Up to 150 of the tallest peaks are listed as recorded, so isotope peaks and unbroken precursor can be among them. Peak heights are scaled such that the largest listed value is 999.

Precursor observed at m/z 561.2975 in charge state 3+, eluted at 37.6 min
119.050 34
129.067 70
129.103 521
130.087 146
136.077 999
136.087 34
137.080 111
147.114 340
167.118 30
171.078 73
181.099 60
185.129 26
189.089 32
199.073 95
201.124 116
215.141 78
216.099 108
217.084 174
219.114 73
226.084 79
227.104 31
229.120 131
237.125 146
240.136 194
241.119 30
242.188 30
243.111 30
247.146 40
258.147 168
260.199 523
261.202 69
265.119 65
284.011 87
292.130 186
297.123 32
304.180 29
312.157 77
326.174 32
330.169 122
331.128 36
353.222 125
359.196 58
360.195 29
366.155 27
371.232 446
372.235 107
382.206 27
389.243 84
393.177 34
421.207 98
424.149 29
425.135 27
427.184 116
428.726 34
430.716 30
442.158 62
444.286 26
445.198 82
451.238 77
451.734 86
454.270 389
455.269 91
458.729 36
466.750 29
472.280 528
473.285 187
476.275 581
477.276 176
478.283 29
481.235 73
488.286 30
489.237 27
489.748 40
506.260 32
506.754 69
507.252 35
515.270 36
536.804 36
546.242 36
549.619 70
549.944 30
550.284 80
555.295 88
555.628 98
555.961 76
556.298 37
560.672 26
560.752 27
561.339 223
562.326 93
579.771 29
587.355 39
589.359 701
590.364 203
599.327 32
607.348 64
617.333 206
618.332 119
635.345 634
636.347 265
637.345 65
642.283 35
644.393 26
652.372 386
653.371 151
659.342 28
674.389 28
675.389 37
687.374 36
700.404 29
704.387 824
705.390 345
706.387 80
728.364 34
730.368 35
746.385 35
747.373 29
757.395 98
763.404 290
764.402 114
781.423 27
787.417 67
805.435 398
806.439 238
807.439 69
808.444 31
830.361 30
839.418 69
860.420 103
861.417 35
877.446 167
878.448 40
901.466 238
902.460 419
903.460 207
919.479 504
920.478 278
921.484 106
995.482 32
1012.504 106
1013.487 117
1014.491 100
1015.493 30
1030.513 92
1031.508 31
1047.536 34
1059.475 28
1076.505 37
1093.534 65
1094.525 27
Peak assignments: 147.114: y1+ | 260.199: y2+ | 389.243: y3+ | 476.275: y4+ | 589.359: y5+ | 704.387: y6+ | 805.435: y7+ | 919.479: y8+ | 1047.536: y9+ | 258.147: b2+ | 371.232: b3+ | 472.280: b4+ | 635.345: b5+ | 763.404: b6+ | 382.206: b6++ | 877.446: b7+ | 489.748: b8++ | 1093.534: b9+ | 129.103: y1-H2O+ | 130.087: y1-NH3+ | 242.188: y2-H2O+ | 901.466: y8-H2O+ | 902.460: y8-NH3+ | 451.238: y8-H2O++ | 451.734: y8-NH3++ | 1030.513: y9-NH3+ | 515.270: y9-H2O++ | 240.136: b2-H2O+ | 241.119: b2-NH3+ | 353.222: b3-H2O+ | 454.270: b4-H2O+ | 617.333: b5-H2O+ | 860.420: b7-NH3+ | 430.716: b7-NH3++ | 481.235: b8-NH3++ | 1076.505: b9-NH3+ | 444.286: a4+ | 607.348: a5+ | 555.295: p-H2O+++ | 189.089: TD-CO internal | 199.073: TD-H2O internal | 201.124: LS internal | 215.141: LT internal | 216.099: NT internal | 217.084: TD internal | 229.120: DL internal | 237.125: TY-CO internal | 243.111: QN internal | 265.119: TY internal | 292.130: YQ internal | 312.157: TDL-H2O internal | 330.169: TDL internal | 331.128: NTD internal | 393.177: TYQ internal | 445.198: DLSE internal | 507.252: ELTY internal | 136.077: imm Y | 137.080: imm Y 13C | 261.202: y2+ 13C | 372.235: b3+ 13C | 473.285: b4+ 13C | 477.276: y4+ 13C | 478.283: y4+ 13C2 | 555.628: p-H2O+++ 13C | 555.961: p-H2O+++ 13C2 | 556.298: p-H2O+++ 13C3 | 590.364: y5+ 13C | 618.332: b5-H2O+ 13C | 636.347: b5+ 13C | 637.345: b5+ 13C2 | 705.390: y6+ 13C | 706.387: y6+ 13C2 | 764.402: b6+ 13C | 806.439: y7+ 13C | 807.439: y7+ 13C2 | 808.444: y7+ 13C3 | 861.417: b7-NH3+ 13C | 878.448: b7+ 13C | 903.460: y8-NH3+ 13C | 920.478: y8+ 13C | 921.484: y8+ 13C2 | 1031.508: y9-NH3+ 13C
Proposed sequence: KELTYQNTDLSEIK
Chance of being right: 99%
Modifications: none; Calculated monoisotopic mass: 1680.8570 Da; Precursor error: +8.1 ppm; Explained intensity: 80%; Bonds covered: 12 of 13; Protein: Leucine-rich repeat flightless-interacting protein 1 (LRRFIP1, Q32MZ4); Protein's organism: Homo sapiens

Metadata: Material from Homo sapiens was analysed. Cleaved with trypsin. MS2 fragmentation method: HCD.